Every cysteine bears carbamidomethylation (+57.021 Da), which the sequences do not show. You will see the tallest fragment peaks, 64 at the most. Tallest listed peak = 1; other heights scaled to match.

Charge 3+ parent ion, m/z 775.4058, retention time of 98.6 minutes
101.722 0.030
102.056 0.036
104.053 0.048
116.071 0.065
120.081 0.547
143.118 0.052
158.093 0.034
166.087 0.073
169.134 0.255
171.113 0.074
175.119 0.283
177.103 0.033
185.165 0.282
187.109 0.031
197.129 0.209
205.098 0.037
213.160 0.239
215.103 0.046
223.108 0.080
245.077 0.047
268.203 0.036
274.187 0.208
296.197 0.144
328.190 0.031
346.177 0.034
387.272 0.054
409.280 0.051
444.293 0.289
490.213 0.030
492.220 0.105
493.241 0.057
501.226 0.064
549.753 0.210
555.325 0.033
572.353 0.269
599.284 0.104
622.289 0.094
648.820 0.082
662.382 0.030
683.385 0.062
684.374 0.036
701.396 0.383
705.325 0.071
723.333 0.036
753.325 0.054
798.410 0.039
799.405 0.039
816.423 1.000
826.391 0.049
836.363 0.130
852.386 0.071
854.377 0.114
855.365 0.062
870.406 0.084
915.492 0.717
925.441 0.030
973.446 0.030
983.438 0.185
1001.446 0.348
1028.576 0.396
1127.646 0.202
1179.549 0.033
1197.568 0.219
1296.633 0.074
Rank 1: MPTFFETFPVVLVDEQGIVR (prob. 0.99)
Chemical formula: C109H166N24O30S
Monoisotopic mass: 2323.1922 Da
Share of listed intensity explained: 84%
Species: Marchantia polymorpha
Measured neutral mass: 2323.196 Da
Stretches of unproven order: M1-E6, P9-V10
Marked peaks:
y1: 175.119
y2: 274.187
y3: 387.272
y4: 444.293
y5: 572.353
y6: 701.396
y7: 816.423
y8: 915.492
y9: 1028.576
y10: 1127.646
y12++: 662.382
b6: 753.325
b7: 854.377
b8: 1001.446
b10: 1197.568
b11: 1296.633
y1-NH3: 158.093
y5-NH3: 555.325
y6-H2O: 683.385
y6-NH3: 684.374
y7-H2O: 798.410
b7-H2O: 836.363
b8-H2O: 983.438
b10-H2O: 1179.549
a8: 973.446
int GI-CO: 143.118
int PV-CO: 169.134
int GI: 171.113
int VL-CO: 185.165
int VD-CO: 187.109
int PV: 197.129
int VL: 213.160
int VD: 215.103
int DE: 245.077
int PVV: 296.197
int LVD: 328.190
int PTF: 346.177
int PVVL: 409.280
int PTFFE: 622.289
int PTFFET: 723.333
E immonium: 102.056
M immonium: 104.053
F immonium: 120.081

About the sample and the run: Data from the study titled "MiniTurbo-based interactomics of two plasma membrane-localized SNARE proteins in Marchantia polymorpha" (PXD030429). Sampled organism(s): Marchantia polymorpha. The peptides result from digestion with trypsin. Setup: Q Exactive, HCD.